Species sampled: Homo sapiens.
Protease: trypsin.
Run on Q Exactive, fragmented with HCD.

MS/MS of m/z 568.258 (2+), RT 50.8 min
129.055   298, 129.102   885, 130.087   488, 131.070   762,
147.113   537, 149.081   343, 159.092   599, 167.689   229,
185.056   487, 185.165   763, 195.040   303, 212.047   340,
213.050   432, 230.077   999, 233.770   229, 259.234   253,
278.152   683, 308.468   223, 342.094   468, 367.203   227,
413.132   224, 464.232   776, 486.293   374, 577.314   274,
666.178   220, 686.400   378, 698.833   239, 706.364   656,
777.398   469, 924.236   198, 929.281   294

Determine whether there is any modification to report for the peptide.
No, none.

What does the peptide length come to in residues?
Its length is 9 residues.

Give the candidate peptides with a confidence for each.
{"DNEAEIWMK": "secure, 99%"}

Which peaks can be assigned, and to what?
m/z 147.113: y1 +K
m/z 278.152: y2 +M
m/z 464.232: y3 +W
m/z 577.314: y4 +I
m/z 706.364: y5 +E
m/z 777.398: y6 +A
m/z 230.077: b2 +DN
m/z 129.102: y1-H2O
m/z 130.087: y1-NH3
m/z 213.050: b2-NH3
m/z 342.094: b3-NH3
m/z 413.132: b4-NH3
m/z 159.092: W immonium